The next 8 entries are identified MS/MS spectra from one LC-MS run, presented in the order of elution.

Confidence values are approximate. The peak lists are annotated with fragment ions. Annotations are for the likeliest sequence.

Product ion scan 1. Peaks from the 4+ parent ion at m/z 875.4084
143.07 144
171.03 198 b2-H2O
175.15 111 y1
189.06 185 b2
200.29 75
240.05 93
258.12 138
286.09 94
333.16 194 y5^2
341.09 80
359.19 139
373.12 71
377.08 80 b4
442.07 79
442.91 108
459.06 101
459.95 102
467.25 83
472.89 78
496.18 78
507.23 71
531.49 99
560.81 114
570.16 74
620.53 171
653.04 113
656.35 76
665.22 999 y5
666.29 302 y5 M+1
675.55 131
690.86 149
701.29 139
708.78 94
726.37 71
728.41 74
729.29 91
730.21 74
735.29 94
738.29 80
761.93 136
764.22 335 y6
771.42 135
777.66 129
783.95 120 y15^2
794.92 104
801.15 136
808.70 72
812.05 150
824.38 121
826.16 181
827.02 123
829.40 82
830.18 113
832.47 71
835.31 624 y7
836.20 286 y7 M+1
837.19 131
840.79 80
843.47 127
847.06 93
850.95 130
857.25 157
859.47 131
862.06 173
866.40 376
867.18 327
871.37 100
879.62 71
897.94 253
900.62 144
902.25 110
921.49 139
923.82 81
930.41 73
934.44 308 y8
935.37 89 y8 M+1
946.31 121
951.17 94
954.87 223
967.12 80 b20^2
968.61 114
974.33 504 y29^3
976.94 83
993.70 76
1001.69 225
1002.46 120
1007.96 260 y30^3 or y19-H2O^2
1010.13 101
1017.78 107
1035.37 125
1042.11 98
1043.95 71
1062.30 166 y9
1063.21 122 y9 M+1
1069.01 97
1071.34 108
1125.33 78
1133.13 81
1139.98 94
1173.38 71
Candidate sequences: {"STSTTTGTAADGAESQSQHNSSSTAAQVAVPQHQR": 0.99}

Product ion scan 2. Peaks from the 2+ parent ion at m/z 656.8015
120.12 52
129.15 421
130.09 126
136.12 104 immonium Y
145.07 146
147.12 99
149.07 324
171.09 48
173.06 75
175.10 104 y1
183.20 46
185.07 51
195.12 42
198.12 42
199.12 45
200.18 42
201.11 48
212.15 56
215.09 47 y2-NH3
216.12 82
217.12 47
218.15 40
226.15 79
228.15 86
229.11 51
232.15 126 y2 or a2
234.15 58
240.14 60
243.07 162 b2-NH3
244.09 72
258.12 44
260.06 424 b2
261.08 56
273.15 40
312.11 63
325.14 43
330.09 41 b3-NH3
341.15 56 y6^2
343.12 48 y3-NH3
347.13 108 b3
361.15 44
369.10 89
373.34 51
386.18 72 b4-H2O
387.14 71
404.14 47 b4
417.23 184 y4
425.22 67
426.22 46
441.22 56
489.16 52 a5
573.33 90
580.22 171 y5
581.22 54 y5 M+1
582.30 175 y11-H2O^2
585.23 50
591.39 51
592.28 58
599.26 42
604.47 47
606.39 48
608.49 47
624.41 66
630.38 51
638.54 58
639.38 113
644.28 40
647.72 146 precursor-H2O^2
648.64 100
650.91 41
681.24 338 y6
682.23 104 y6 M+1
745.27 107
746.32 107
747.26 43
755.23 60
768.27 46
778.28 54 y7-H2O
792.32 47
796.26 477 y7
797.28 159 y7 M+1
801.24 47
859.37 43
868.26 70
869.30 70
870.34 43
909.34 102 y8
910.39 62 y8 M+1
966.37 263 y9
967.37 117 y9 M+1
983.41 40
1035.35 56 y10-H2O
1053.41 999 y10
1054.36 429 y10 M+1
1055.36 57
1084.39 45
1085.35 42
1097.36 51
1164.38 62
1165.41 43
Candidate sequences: {"MQSGIDTYGQGR": 0.99}

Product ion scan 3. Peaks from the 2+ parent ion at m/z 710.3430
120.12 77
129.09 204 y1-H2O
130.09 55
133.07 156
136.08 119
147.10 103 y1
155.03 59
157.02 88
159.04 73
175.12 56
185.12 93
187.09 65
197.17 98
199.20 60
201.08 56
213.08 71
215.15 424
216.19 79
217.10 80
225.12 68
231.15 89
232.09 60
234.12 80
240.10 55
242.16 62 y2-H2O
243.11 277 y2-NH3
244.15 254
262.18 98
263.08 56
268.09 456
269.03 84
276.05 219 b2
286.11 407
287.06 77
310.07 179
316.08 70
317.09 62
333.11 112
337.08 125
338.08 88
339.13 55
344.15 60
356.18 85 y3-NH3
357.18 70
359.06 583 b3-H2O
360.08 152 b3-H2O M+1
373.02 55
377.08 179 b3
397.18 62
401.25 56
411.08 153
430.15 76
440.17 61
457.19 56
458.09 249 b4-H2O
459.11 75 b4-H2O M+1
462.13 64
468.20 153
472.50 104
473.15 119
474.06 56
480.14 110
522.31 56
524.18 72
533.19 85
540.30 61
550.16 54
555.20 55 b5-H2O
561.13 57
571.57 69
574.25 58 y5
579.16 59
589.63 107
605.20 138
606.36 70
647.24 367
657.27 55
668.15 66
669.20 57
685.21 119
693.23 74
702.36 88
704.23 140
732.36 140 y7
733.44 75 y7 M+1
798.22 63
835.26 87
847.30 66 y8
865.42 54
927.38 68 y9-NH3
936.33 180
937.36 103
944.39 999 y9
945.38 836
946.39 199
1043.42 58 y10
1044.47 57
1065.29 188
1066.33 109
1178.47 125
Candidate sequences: {"DC(+57.02)TVPDASSNLLK": 0.99}

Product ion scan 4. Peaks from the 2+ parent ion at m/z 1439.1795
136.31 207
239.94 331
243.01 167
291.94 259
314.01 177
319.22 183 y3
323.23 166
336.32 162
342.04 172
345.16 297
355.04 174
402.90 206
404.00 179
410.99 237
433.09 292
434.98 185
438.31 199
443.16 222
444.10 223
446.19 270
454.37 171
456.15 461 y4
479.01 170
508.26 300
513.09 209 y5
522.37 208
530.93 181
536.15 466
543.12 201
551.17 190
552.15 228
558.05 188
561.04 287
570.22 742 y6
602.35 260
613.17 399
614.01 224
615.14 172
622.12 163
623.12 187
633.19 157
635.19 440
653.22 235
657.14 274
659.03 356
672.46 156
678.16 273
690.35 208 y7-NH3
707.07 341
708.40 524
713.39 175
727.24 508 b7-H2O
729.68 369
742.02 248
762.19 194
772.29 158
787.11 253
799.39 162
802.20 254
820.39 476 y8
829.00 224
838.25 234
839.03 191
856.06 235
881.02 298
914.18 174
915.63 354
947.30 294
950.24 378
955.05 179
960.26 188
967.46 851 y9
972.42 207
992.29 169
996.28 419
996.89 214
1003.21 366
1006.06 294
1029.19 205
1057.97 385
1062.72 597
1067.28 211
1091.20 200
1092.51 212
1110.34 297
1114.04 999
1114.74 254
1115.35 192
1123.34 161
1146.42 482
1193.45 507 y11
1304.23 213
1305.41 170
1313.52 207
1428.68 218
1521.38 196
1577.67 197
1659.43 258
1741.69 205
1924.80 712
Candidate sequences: {"IGEEQSTEDAEDGPPELLFIHGGHTAK": 0.90}

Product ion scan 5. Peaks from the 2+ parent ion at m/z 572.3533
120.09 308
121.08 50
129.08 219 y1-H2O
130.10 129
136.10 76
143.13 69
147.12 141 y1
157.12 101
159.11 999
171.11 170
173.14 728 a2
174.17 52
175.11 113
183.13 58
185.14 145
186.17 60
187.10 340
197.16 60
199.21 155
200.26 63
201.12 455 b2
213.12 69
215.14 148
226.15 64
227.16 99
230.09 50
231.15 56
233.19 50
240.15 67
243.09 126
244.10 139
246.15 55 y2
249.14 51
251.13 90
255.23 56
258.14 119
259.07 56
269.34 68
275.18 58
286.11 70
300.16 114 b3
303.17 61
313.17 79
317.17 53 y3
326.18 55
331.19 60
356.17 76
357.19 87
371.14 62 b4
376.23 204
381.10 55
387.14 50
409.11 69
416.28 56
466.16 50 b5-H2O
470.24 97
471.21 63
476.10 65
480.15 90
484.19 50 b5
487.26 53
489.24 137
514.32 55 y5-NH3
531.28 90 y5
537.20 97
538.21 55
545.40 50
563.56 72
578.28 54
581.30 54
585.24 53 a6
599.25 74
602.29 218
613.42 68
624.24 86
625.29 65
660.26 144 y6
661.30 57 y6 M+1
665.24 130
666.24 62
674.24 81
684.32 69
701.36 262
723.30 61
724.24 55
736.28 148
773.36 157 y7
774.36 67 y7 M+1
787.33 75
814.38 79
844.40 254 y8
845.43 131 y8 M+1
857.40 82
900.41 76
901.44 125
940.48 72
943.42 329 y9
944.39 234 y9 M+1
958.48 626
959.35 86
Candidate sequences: {"TVVAIETLAVK": 0.99}

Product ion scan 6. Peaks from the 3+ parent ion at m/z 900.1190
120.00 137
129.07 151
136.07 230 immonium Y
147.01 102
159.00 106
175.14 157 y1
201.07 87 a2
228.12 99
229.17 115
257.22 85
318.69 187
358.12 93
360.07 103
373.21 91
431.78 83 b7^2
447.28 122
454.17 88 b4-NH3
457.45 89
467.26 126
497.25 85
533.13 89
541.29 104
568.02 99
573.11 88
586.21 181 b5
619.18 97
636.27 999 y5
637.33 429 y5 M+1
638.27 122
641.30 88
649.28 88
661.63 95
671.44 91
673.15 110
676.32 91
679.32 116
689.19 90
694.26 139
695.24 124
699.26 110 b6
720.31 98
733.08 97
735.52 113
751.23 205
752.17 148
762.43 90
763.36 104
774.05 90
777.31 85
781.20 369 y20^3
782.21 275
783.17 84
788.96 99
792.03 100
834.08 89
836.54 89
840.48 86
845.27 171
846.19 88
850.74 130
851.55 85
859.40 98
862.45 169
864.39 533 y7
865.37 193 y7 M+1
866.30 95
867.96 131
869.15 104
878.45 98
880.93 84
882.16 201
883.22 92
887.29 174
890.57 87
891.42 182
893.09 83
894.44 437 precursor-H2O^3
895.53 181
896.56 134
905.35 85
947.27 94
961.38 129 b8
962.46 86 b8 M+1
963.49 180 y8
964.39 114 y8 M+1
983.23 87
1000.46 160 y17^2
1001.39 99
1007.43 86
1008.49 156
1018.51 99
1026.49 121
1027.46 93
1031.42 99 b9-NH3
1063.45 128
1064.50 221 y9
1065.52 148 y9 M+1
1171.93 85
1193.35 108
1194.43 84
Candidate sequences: {"NNKNDIYVSNITEETVLDPNHLR": 0.99}

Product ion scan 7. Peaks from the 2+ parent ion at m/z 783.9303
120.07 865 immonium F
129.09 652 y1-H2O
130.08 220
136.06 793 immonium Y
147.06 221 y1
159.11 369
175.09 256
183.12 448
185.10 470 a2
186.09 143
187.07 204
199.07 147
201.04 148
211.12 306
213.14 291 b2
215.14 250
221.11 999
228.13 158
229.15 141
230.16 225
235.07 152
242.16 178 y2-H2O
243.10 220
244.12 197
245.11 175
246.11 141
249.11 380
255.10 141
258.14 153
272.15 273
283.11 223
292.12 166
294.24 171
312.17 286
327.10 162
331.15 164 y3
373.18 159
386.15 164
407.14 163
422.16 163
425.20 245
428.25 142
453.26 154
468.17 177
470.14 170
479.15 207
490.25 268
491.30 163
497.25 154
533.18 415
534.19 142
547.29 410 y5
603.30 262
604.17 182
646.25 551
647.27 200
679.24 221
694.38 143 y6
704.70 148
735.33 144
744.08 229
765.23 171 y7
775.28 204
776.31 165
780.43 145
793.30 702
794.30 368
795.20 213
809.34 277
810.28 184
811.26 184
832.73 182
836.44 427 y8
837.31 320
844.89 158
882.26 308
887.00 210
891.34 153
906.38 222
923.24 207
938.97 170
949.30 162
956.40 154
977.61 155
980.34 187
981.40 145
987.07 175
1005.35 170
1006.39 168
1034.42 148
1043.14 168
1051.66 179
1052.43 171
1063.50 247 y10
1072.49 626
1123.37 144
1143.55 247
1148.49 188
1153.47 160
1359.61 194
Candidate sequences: {"VIYQNLAAFESALK": 0.99}

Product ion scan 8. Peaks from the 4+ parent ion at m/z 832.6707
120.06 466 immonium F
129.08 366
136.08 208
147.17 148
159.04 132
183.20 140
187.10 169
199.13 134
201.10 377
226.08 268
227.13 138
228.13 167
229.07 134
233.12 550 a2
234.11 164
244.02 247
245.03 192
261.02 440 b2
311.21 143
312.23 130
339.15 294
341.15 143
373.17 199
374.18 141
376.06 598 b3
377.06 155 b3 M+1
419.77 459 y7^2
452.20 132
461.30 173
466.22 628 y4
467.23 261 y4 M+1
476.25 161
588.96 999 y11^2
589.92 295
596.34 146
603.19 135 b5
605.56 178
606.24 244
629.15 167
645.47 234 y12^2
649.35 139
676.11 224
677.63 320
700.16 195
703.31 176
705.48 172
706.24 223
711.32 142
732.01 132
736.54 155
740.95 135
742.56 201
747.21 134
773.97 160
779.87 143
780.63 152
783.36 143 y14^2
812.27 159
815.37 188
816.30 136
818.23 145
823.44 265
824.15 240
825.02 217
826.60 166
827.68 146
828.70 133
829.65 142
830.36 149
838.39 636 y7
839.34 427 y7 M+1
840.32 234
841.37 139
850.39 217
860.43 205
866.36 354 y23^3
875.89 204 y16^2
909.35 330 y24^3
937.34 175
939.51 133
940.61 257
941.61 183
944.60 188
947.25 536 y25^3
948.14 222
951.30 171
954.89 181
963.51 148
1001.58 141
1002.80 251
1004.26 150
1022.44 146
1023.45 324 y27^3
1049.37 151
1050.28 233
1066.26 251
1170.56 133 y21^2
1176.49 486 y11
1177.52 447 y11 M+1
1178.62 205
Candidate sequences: {"MEDLNEQEIEAFKADQFLPGALPFKPPPR": 0.99}

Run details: The study covers Drosophila melanogaster and Homo sapiens. Experimental condition: strain: S2. Proteins were proteolysed with trypsin. Spectra were acquired on Orbitrap Fusion. Low-resolution MS/MS; allow 0.5 m/z on fragment masses.